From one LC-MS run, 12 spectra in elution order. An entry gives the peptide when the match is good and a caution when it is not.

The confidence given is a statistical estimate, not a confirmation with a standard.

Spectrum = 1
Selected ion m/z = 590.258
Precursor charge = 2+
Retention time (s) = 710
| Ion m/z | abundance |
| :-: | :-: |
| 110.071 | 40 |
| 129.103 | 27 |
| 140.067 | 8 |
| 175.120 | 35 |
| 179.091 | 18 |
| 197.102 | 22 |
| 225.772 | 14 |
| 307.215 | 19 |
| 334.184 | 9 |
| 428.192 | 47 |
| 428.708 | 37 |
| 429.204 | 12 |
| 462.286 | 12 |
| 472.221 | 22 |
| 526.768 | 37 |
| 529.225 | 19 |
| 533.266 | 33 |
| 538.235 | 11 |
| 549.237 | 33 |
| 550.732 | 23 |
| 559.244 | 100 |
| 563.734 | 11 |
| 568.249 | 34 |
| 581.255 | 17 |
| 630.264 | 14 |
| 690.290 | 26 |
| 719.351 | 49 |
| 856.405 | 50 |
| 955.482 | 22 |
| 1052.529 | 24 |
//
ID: none found
Precursor neutral mass: 1178.501 Da
Part of the spectrum fits: KPVHWSPSSR, 2+, precursor 590.81. Ions: y(1) 175.12, b(4) 462.29, y(5) 533.27, y(6) 719.35, y(7) 856.41, y(9) 1052.53

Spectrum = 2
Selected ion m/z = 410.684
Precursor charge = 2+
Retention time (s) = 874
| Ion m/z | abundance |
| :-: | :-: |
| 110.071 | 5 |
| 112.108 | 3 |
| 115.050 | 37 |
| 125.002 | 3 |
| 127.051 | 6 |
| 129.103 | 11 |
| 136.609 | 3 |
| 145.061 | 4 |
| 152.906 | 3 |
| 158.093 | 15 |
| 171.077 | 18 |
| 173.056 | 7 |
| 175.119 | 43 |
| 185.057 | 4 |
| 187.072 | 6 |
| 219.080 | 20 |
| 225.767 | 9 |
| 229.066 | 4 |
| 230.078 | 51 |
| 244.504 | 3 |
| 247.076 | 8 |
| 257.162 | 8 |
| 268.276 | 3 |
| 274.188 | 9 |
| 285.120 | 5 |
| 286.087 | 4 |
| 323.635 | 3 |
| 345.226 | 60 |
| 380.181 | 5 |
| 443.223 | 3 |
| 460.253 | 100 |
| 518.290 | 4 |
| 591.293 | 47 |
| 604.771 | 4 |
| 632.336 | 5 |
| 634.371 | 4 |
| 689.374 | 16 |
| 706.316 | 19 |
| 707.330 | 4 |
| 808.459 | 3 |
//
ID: GGDMDAVR
Posterior probability: 95%
Alternatives: none
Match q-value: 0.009 | Precursor neutral mass: 819.353 Da
Fragment ions:
- 115.05: b(2)
- 145.06: int(GD-CO)
- 158.09: y(1)-NH3
- 173.06: int(GD)
- 175.12: y(1)
- 187.07: int(DA)
- 219.08: int(DM-CO)
- 230.08: b(3)
- 247.08: int(DM)
- 257.16: y(2)-NH3
- 274.19: y(2)
- 345.23: y(3)
- 443.22: y(4)-NH3
- 460.25: y(4)
- 591.29: y(5)
- 706.32: y(6)

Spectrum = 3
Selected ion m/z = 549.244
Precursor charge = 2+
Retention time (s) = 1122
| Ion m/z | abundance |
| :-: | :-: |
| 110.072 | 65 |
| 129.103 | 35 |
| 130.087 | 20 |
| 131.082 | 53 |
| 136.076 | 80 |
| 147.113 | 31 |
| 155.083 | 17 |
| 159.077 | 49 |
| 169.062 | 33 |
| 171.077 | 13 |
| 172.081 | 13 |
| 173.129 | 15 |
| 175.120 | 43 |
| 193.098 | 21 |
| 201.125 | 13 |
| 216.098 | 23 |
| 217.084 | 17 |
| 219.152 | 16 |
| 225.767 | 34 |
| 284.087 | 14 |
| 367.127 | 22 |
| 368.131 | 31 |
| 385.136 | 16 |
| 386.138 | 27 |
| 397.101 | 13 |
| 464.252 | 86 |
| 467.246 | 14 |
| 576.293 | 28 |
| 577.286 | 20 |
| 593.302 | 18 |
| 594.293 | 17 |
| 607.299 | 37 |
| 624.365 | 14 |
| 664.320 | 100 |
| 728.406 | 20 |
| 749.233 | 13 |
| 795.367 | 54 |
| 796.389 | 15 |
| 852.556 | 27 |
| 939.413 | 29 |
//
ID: SAGSMGGGGNFR
Posterior probability: 90%
Alternatives: none
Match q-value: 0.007 | Precursor neutral mass: 1096.473 Da
Fragment ions:
- 131.08: a(2)
- 159.08: b(2)
- 175.12: y(1)
- 216.10: b(3)
- 607.30: y(6)
- 664.32: y(7)
- 795.37: y(8)
- 939.41: y(10)

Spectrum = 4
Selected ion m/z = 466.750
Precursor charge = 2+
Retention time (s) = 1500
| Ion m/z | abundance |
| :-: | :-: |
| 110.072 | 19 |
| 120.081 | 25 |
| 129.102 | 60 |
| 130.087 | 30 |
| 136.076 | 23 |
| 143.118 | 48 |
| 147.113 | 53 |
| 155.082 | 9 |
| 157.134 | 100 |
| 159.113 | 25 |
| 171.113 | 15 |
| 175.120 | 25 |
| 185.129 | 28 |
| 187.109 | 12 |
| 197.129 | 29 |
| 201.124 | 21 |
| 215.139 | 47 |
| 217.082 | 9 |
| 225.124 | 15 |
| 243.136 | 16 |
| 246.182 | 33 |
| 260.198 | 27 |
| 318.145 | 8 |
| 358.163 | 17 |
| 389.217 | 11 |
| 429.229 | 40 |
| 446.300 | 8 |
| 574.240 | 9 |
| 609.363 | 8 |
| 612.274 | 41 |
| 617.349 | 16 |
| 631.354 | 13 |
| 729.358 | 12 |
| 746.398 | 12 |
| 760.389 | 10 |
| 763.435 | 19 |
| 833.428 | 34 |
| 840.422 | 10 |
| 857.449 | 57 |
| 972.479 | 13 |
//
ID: unassigned
Precursor neutral mass: 931.485 Da

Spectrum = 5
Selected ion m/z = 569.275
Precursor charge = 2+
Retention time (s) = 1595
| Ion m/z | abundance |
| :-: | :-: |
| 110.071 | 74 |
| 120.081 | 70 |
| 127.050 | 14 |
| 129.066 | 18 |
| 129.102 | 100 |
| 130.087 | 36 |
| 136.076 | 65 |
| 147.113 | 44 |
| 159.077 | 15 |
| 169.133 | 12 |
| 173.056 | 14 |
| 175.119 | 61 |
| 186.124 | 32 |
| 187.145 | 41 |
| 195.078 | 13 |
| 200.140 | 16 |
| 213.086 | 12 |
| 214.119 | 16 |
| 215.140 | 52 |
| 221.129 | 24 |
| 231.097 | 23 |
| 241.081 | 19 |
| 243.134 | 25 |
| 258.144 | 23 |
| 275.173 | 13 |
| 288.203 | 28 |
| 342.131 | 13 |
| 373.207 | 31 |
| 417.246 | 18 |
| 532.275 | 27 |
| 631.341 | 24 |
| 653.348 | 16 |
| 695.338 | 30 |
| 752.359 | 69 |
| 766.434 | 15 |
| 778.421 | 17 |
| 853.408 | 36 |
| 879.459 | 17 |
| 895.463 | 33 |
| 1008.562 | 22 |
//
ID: EETFDQLQK
Posterior probability: 95%
Alternatives: none
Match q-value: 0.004 | Precursor neutral mass: 1136.535 Da
Fragment ions:
- 120.08: immonium F
- 129.10: y(1)-H2O
- 130.09: y(1)-NH3
- 147.11: y(1)
- 231.10: a(2)
- 241.08: b(2)-H2O
- 258.14: y(2)-NH3
- 275.17: y(2)
- 342.13: b(3)-H2O
- 631.34: y(5)
- 879.46: y(7)

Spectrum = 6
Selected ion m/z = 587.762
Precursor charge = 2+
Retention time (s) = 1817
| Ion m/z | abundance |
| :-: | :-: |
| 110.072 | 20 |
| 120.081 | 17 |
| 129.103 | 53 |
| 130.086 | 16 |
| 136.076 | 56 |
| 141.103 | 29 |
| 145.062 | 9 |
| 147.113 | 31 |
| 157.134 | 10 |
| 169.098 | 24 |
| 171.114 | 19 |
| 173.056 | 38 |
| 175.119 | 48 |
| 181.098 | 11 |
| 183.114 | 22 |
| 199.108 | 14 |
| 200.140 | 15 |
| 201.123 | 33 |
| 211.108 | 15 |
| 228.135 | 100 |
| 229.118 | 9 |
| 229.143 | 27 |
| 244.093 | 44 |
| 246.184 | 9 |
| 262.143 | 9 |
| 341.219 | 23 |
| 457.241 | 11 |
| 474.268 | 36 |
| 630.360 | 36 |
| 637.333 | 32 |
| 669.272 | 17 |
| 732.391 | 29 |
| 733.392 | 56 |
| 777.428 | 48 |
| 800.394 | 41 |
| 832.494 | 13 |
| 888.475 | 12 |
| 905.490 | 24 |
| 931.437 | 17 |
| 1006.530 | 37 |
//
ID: DGAMYYPTTR
Posterior probability: 98%
Alternatives: none
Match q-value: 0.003 | Precursor neutral mass: 1173.509 Da
Fragment ions:
- 136.08: immonium Y
- 145.06: a(2)
- 173.06: b(2)
- 175.12: y(1)
- 244.09: b(3)
- 457.24: y(4)-NH3
- 474.27: y(4)
- 637.33: y(5)
- 800.39: y(6)
- 931.44: y(7)

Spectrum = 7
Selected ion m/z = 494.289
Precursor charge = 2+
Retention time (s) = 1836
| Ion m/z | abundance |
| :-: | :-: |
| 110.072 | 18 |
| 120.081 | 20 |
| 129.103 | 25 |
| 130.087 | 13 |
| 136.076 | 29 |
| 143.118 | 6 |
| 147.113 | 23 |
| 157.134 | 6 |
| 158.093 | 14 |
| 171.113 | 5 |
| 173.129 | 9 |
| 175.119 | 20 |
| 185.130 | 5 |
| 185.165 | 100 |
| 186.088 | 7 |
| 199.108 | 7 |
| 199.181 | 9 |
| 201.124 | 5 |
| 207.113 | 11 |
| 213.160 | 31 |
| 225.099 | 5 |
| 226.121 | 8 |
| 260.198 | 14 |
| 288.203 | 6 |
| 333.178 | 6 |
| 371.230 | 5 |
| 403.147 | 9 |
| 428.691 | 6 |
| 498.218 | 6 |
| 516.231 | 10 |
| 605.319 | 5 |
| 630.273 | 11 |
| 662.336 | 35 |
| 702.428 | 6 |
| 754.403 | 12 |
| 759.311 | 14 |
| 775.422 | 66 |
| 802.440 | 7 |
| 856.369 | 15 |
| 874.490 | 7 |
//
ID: VIIGSEELK
Posterior probability: 95%
Alternatives: none
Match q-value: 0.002 | Precursor neutral mass: 986.563 Da
Fragment ions:
- 129.10: y(1)-H2O
- 130.09: y(1)-NH3
- 143.12: int(IG-CO)
- 147.11: y(1)
- 171.11: int(IG)
- 185.17: a(2)
- 213.16: b(2)
- 260.20: y(2)
- 371.23: y(3)-H2O
- 403.15: int(GSEE)
- 605.32: y(5)
- 662.34: y(6)
- 775.42: y(7)

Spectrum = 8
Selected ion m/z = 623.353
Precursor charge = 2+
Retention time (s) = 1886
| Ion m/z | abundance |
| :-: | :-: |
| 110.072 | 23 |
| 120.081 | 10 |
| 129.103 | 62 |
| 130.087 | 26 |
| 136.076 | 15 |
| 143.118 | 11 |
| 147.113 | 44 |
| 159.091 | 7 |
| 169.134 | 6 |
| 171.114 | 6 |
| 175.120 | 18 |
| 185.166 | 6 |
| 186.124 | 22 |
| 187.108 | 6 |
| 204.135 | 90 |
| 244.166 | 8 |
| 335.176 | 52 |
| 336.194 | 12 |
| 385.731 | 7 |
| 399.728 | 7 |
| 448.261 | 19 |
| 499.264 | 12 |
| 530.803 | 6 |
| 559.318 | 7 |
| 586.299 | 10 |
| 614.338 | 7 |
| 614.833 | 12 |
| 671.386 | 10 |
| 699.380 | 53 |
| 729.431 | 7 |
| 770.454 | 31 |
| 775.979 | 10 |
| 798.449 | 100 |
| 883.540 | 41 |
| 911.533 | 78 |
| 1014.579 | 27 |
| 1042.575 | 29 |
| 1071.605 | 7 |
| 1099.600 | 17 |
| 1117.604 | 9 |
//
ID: GLRGDSIVLMGK
Posterior probability: 98%
Alternatives: none
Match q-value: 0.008 | Precursor neutral mass: 1244.691 Da
Fragment ions:
- 129.10: y(1)-H2O
- 130.09: y(1)-NH3
- 143.12: a(2)
- 147.11: y(1)
- 171.11: b(2)
- 186.12: y(2)-H2O
- 187.11: y(2)-NH3
- 204.14: y(2)
- 335.18: y(3)
- 399.73: b(8)^2+
- 448.26: y(4)
- 499.26: b(5)
- 586.30: b(6)
- 671.39: a(7)
- 699.38: b(7)
- 729.43: y(7)-H2O
- 770.45: a(8)
- 798.45: b(8)
- 883.54: a(9)
- 911.53: b(9)
- 1014.58: a(10)
- 1042.58: b(10)
- 1071.61: a(11)
- 1099.60: b(11)

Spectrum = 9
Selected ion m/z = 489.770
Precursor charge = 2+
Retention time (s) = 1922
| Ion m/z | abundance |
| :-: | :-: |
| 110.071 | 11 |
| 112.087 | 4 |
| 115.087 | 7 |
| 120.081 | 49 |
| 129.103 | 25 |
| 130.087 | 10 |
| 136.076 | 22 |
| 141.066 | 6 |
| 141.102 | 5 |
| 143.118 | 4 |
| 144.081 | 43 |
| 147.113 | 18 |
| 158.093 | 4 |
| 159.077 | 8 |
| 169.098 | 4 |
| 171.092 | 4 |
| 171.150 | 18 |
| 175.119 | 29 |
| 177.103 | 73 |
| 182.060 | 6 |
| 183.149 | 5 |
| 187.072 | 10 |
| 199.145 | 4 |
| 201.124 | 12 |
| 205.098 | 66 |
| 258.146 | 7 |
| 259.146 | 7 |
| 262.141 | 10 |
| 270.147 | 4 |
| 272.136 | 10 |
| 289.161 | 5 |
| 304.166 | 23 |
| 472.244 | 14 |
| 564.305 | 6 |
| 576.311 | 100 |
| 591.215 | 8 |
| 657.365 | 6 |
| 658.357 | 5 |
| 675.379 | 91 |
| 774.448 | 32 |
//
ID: GFVVSSLNR
Posterior probability: 85%
Alternatives: none
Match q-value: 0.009 | Precursor neutral mass: 977.525 Da
Fragment ions:
- 112.09: immonium R-NH3
- 120.08: immonium F
- 158.09: y(1)-NH3
- 171.15: int(VV-CO)
- 175.12: y(1)
- 177.10: a(2)
- 199.15: int(VV)
- 201.12: int(SL)
- 205.10: b(2)
- 272.14: y(2)-NH3
- 289.16: y(2)
- 304.17: b(3)
- 576.31: y(5)
- 657.37: y(6)-H2O
- 658.36: y(6)-NH3
- 675.38: y(6)
- 774.45: y(7)

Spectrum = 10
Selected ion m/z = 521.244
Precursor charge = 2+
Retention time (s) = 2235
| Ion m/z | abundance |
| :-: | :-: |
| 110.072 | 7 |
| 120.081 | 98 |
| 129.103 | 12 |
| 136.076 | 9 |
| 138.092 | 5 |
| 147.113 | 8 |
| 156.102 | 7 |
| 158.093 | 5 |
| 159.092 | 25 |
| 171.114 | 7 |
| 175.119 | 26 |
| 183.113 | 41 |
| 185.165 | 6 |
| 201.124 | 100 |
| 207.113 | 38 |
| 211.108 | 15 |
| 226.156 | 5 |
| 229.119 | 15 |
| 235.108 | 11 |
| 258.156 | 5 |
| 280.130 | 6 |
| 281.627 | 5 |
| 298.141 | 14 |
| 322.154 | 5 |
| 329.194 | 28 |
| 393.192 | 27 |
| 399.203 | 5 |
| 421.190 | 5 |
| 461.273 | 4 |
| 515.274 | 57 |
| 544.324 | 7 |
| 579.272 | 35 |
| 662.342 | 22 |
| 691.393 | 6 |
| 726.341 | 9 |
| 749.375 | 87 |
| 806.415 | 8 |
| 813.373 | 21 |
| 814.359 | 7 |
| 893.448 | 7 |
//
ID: EVSFWAM(+15.99)R
Posterior probability: 98%
Alternatives: none
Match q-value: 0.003 | Precursor neutral mass: 1040.473 Da
Fragment ions:
- 120.08: immonium F
- 158.09: y(1)-NH3
- 159.09: immonium W
- 175.12: y(1)
- 201.12: a(2)
- 211.11: b(2)-H2O
- 229.12: b(2)
- 258.16: y(2)-CH4SO
- 281.63: y(4)-NH3^2+
- 298.14: b(3)-H2O
- 322.15: y(2)
- 329.19: y(3)-CH4SO
- 393.19: y(3)
- 421.19: int(SFW)
- 515.27: y(4)-CH4SO
- 579.27: y(4)
- 662.34: y(5)-CH4SO
- 726.34: y(5)
- 749.38: y(6)-CH4SO
- 813.37: y(6)
Probably mixed in: FSDFAQLGR, 2+, precursor 520.76. Ions: b(2) 235.11, y(5) 544.32, y(6) 691.39, y(7) 806.42, y(8) 893.45

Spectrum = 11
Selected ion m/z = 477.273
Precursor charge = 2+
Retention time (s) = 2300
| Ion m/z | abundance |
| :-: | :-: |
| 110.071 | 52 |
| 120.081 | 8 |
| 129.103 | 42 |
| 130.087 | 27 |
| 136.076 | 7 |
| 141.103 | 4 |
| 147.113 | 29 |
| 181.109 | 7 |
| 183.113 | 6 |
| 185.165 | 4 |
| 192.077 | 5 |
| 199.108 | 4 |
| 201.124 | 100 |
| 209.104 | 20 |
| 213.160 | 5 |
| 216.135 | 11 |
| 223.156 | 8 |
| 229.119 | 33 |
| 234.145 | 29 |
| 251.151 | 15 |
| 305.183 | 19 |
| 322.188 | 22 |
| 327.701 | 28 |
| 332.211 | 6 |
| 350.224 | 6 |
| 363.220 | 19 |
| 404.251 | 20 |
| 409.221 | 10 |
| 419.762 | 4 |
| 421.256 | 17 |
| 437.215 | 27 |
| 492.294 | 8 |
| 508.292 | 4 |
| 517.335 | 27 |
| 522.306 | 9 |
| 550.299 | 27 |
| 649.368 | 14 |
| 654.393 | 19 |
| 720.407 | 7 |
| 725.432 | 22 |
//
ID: LGLHEVASK
Posterior probability: 75%
Alternatives: LHVAEIGSK (confidence 10%)
Another sequence also explains some of the peaks.
Precursor neutral mass: 952.531 Da
Fragment ions under the best match:
- 110.07: immonium H
- 129.10: y(1)-H2O
- 130.09: y(1)-NH3
- 147.11: y(1)
- 216.14: y(2)-H2O
- 234.15: y(2)
- 305.18: y(3)
- 404.25: y(4)
- 421.26: b(4)
- 437.22: int(GLHE)
- 522.31: a(5)
- 550.30: b(5)
- 649.37: b(6)
- 720.41: b(7)

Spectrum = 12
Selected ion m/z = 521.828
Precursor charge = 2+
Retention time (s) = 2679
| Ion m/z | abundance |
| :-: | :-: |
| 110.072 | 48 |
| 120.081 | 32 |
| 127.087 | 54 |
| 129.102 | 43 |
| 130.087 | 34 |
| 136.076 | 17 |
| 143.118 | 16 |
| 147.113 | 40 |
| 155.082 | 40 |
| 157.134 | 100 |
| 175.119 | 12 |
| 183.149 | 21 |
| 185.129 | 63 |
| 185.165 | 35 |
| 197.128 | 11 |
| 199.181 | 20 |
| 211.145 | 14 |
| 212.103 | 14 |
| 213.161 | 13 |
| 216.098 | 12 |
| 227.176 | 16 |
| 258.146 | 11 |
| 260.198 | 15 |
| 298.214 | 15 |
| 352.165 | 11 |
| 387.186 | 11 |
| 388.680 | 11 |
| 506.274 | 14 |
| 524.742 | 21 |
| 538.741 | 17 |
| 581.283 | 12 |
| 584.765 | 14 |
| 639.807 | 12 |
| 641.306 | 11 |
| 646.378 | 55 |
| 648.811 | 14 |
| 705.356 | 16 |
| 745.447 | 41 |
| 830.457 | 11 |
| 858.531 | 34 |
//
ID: AILVGESLIK
Posterior probability: 90%
Alternatives: none
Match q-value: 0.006 | Precursor neutral mass: 1041.641 Da
Fragment ions:
- 129.10: y(1)-H2O
- 130.09: y(1)-NH3
- 147.11: y(1)
- 157.13: a(2)
- 185.13: b(2)
- 260.20: y(2)
- 298.21: b(3)
- 387.19: int(GESL)
- 646.38: y(6)
- 745.45: y(7)
- 858.53: y(8)

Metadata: Material from Triticum aestivum was analysed. Sample details: material: protoplasts; genotype: transient expression of TaSGT1-GFP; treatment: bait TaSGT1-GFP; time: 16 h after transfection; extract: immunoprecipitation eluate. For digestion, trypsin was used. Method used for fragmentation: HCD.